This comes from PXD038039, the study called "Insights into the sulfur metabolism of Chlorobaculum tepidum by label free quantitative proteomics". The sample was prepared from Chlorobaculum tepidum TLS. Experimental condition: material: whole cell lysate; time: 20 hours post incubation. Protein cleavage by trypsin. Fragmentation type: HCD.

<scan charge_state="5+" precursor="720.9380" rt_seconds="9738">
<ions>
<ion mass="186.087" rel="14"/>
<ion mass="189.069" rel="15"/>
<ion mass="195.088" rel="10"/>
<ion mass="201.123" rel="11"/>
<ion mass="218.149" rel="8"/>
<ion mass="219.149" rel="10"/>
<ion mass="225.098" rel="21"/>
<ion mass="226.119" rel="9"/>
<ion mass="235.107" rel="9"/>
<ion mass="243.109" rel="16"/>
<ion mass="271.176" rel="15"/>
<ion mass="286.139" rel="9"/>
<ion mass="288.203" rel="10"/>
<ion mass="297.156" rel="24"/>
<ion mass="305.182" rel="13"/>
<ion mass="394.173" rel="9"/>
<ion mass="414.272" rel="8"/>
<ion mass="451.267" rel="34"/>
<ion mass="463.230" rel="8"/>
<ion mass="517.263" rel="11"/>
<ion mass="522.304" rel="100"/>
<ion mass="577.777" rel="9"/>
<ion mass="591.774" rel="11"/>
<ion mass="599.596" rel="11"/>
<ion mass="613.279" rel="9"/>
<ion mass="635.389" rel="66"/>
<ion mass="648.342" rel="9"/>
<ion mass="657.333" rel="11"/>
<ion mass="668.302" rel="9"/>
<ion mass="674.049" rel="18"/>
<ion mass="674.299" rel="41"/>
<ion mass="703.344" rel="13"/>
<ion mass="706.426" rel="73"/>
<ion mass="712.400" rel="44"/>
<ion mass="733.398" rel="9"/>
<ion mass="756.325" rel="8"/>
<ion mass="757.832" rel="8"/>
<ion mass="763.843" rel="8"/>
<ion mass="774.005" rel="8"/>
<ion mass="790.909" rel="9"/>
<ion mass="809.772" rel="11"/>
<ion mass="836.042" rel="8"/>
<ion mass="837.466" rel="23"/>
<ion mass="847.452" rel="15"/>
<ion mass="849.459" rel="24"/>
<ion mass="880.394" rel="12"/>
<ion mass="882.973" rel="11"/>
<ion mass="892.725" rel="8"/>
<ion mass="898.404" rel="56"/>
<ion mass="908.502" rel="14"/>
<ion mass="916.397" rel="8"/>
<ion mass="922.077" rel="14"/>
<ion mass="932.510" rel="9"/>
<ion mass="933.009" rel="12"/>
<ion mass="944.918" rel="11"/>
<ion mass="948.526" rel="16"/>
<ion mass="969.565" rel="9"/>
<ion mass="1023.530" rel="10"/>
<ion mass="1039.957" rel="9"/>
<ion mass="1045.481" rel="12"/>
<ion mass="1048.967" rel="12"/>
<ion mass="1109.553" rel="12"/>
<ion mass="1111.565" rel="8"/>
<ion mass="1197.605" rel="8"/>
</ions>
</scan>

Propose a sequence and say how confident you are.
GMVSHTGIDFHVDEYAEHAIGHSSDAMAIAYIR
Conf.: near certain, 99%

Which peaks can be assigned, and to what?
* 288.20 = y2
* 451.27 = y3
* 522.30 = y4
* 635.39 = y5
* 706.43 = y6
* 837.47 = y7
* 908.50 = y8
* 1023.53 = y9
* 1197.61 = y11
* 189.07 = b2
* 613.28 = b6
* 898.40 = b9
* 1045.48 = b10
* 591.77 = b11²⁺
* 880.39 = b16²⁺
* 944.92 = b17²⁺
* 1048.97 = b19²⁺
* 922.08 = b26³⁺
* 271.18 = y2-NH3
* 1039.96 = b19-H2O²⁺
* 195.09 = internal-GH
* 225.10 = internal-SH
* 235.11 = internal-YA
* 286.14 = internal-GID
Looks chimeric with: ANGVNPVEHVVALDGLSM(ox)IVHPSNPVAK [z=4] - b2 186.09, y2 218.15, b3 243.11, y4 414.27, y7 712.40, y8 849.46, y9 948.53